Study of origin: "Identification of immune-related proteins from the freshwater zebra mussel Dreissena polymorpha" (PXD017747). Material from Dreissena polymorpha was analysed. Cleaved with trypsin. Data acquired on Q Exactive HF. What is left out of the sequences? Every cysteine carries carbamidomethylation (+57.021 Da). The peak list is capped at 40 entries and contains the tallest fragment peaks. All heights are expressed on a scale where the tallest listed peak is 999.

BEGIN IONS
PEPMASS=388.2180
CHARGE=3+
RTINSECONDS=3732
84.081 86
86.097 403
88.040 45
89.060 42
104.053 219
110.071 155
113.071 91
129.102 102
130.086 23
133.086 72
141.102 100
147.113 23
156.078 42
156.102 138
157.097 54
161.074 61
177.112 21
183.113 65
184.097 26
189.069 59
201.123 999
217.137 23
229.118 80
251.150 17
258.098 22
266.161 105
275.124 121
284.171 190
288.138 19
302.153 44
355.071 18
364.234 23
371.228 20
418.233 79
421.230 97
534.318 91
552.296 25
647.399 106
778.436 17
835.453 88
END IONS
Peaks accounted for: {"147.113": "y(1) +K", "284.171": "y(2) +H", "421.230": "y(3) +H", "534.318": "y(4) +L", "647.399": "y(5) +L", "778.436": "y(6) +M", "835.453": "y(7) +G", "418.233": "y(7)^2", "229.118": "b(2) +DI", "129.102": "y(1)-H2O", "130.086": "y(1)-NH3", "266.161": "y(2)-H2O", "88.040": "a(1)", "201.123": "a(2)", "157.097": "internal VG", "161.074": "internal GM-CO", "189.069": "internal GM", "251.150": "internal LH", "275.124": "internal HH", "288.138": "internal VGM", "302.153": "internal GML", "364.234": "internal LLH", "84.081": "imm K-NH3", "86.097": "imm L/I", "104.053": "imm M", "110.071": "imm H"}
Possible identities:
#1 DIVGMLLHHK [firm]
Modified residues: none; Bonds covered: 8 of 9; From protein: Protein kinase domain-containing protein (DPMN_108067, A0A9D4K8C6); Protein positions: 81-90; Precursor neutral mass: 1161.632 Da; Order not shown by the fragments: D1-I2